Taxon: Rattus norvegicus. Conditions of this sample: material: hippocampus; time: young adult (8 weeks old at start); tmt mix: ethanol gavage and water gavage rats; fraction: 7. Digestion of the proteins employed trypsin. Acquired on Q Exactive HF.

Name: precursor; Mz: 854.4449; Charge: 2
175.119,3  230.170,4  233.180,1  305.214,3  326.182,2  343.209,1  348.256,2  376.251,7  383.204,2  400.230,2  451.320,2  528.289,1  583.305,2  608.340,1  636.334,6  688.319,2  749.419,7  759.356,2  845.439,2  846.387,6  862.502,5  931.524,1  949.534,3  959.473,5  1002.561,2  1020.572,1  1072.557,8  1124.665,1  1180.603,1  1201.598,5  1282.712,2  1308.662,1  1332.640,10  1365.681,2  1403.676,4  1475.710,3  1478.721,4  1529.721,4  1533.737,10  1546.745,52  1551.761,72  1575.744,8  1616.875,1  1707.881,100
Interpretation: [TMTpro]-AMELLSAC[Carbamidomethyl]QGPAR
Confidence in the match: 99%
Mods: a TMTpro tag on the N-terminus and carbamidomethylation on C8 | Chemical formula: C65[13C]7H123N19[15N]2O22S2 | Share of listed intensity explained: 53% | Cleavages seen: 11 of 12 | Protein match: Glycylpeptide N-tetradecanoyltransferase (Nmt2, A0A8I5ZLL5) | Protein positions: 128-140 | Organism: Rattus norvegicus | Stretches of unproven order: P11-A12
Labelled peaks: 175.119 (y1), 305.214 (tag ion), 326.182 (y3-NH3), 343.209 (y3), 348.256 (a1), 376.251 (b1), 383.204 (y4-NH3), 400.230 (y4), 528.289 (y5), 608.340 (a3), 636.334 (b3), 688.319 (y6), 749.419 (b4), 759.356 (y7), 845.439 (precursor-H2O^2), 846.387 (y8), 862.502 (b5), 931.524 (b6-H2O), 949.534 (b6), 959.473 (y9), 1002.561 (b7-H2O), 1020.572 (b7), 1072.557 (y10), 1180.603 (b8), 1201.598 (y11), 1308.662 (b9), 1332.640 (y12), 1365.681 (b10), 1707.881 (precursor)